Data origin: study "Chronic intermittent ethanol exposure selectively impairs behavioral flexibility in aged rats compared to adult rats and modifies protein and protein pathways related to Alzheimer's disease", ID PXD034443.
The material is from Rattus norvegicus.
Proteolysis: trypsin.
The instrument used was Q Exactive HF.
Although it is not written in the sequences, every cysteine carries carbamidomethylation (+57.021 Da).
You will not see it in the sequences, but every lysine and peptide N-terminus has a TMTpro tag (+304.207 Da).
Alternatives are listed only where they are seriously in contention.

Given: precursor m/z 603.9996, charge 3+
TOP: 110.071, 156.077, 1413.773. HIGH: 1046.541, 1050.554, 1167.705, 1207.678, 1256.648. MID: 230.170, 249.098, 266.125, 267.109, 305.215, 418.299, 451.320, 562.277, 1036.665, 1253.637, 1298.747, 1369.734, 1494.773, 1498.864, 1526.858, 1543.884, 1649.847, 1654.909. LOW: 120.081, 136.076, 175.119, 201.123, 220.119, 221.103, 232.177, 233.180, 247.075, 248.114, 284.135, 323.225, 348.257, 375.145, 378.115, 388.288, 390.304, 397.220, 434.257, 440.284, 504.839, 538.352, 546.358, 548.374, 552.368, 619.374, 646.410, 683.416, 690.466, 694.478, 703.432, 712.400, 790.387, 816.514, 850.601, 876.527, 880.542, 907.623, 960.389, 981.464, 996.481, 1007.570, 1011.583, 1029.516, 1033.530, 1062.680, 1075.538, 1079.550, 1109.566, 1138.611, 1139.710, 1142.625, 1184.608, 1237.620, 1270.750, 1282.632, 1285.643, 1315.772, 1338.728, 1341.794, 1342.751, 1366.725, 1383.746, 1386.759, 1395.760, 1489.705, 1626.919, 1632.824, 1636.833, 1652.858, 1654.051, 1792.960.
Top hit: LKGEMMDLQH [high, 99%]
Mods: only the fixed ones
Formula: C66[13C]14H134N16[15N]4O22S2
Theoretical neutral mass: 1808.9774 Da
Error: -0.2 ppm
Cleavage: one end was not made by the enzyme
Order not shown by the fragments: none
Fragment matches:
mz,ion
110.07,immonium H
156.08,y1
247.08,int MD
248.11,y4-NH3^2
266.13,y2-H2O
267.11,y2-NH3
284.14,y2
305.22,tag ion
378.12,int MMD
390.30,a1
397.22,y3
418.30,b1
619.37,int KGE
850.60,b2
907.62,b3
960.39,y8
1036.67,b4
1139.71,a5
1167.71,b5
1270.75,a6
1298.75,b6
1395.76,b7-H2O
1413.77,b7
1498.86,a8
1526.86,b8
1626.92,a9
1654.91,b9